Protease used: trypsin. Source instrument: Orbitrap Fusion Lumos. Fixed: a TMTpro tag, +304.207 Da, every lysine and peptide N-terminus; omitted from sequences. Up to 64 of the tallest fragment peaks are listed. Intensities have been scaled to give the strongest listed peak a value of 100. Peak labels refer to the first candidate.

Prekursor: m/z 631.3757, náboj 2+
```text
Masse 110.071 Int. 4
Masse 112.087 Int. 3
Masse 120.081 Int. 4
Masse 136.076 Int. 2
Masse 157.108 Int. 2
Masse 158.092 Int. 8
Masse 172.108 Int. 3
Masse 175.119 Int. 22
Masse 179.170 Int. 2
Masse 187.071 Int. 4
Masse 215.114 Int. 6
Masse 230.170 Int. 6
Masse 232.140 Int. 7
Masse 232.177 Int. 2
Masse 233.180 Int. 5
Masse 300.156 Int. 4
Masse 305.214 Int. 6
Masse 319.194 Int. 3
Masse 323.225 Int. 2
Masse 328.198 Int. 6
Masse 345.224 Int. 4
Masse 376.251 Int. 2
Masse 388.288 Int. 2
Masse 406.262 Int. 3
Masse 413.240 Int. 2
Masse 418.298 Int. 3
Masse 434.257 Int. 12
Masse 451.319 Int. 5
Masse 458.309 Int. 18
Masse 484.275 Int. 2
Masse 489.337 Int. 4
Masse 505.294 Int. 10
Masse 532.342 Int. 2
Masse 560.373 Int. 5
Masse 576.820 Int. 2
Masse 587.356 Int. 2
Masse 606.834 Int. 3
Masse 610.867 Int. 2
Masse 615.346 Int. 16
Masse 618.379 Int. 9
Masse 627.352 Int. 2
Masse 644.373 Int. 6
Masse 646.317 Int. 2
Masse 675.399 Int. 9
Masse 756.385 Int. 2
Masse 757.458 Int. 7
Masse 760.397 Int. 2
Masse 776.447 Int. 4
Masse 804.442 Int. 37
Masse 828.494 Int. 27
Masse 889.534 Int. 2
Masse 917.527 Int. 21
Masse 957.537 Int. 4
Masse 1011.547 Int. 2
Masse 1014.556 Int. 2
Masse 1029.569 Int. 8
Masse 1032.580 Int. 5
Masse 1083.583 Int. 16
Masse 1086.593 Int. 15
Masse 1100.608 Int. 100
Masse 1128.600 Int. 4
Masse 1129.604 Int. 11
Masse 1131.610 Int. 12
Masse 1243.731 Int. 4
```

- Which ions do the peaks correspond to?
  imm. R-NH3 = 112.087, y1-H2O = 157.108, y1-NH3 = 158.092, y1 = 175.119, y2-NH3 = 215.114, y2 = 232.140, int. AVE = 300.156, cleaved tag = 305.214, y3-NH3 = 328.198, y3 = 345.224, a1 = 406.262, int. AVEL = 413.240, b1 = 434.257, y4 = 458.309, b2 = 505.294, y5 = 587.356, b4 = 675.399, y7 = 757.458, a5 = 776.447, b5 = 804.442, y8 = 828.494, a6 = 889.534, b6 = 917.527

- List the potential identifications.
  EAAVELLGR
Est. probability: 99%